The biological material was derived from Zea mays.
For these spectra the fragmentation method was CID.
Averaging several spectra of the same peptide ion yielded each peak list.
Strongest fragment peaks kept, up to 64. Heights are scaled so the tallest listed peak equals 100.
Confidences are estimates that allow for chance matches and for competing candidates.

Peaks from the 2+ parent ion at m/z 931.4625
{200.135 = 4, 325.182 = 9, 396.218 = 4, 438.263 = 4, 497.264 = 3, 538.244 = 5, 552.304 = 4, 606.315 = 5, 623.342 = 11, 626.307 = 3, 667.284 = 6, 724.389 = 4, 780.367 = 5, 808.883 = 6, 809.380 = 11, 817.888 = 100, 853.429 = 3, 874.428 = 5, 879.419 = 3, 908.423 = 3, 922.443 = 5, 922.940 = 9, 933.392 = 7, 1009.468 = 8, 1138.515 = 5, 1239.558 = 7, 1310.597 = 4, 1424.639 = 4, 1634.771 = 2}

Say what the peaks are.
[(538.244, "y4"), (667.284, "y5 +E"), (780.367, "y6 +L"), (908.423, "y7 +Q"), (1009.468, "y8 +T"), (1138.515, "y9 +E"), (1239.558, "y10 +T"), (1310.597, "y11 +A"), (1424.639, "y12 +N"), (1634.771, "y14 +PL"), (817.888, "y14^2"), (874.428, "y15^2 +L"), (325.182, "b3 +NLP"), (438.263, "b4 +L"), (552.304, "b5 +N"), (623.342, "b6 +A"), (724.389, "b7 +T"), (853.429, "b8 +E"), (808.883, "y14-18^2"), (809.380, "y14-17^2"), (606.315, "b6-17"), (200.135, "a2"), (922.443, "precursor-18^2"), (922.940, "precursor-17^2"), (396.218, "internal PLNA"), (497.264, "internal PLNAT"), (626.307, "internal PLNATE")]

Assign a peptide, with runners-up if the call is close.
NLPLNATETQLEDEFK, high